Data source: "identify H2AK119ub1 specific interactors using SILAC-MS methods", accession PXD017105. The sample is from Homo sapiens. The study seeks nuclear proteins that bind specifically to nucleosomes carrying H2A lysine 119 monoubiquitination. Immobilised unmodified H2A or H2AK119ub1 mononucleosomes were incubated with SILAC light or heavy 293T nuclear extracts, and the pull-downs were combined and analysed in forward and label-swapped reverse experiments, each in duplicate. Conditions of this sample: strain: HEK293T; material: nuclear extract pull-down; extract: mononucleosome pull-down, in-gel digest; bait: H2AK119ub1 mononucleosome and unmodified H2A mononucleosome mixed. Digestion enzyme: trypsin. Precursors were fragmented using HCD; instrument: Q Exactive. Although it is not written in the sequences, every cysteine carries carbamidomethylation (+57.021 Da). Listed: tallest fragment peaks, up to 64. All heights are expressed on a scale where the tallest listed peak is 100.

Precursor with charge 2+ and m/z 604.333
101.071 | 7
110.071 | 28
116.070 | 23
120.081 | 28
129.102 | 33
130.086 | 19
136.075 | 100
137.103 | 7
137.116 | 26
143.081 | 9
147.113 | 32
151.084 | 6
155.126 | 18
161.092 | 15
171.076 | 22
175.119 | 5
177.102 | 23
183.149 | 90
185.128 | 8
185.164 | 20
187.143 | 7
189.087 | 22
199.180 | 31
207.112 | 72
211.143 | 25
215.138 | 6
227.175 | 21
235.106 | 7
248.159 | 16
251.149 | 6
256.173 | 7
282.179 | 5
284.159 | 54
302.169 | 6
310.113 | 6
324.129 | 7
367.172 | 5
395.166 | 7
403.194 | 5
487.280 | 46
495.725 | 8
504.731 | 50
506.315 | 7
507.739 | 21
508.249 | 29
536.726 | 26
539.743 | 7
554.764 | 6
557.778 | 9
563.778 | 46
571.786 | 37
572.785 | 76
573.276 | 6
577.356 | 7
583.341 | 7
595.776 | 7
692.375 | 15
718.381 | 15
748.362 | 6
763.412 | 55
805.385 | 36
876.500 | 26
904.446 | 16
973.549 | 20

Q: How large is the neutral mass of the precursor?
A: It comes to 1206.651 Da, via (m/z − 1.00728) × 2.

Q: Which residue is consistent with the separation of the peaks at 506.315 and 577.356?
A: The gap amounts to 71.041; the matching residue is alanine (A) at residue mass 71.037.

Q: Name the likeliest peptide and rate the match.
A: AYPLADAHLTK[+8.0142], probability 99%

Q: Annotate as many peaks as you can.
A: 155.126: y(1); 256.173: y(2); 506.315: y(4); 577.356: y(5); 692.375: y(6); 763.412: y(7); 876.500: y(8); 973.549: y(9); 487.280: y(9) 2+; 235.106: b(2); 137.116: y(1)-H2O; 207.112: a(2); 282.179: int PLA; 324.129: int DAH; 395.166: int ADAH; 110.071: Imm-H; 136.075: Imm-Y

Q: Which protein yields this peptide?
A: NHP2-like protein 1 (SNU13, P55769), residues 10 to 20.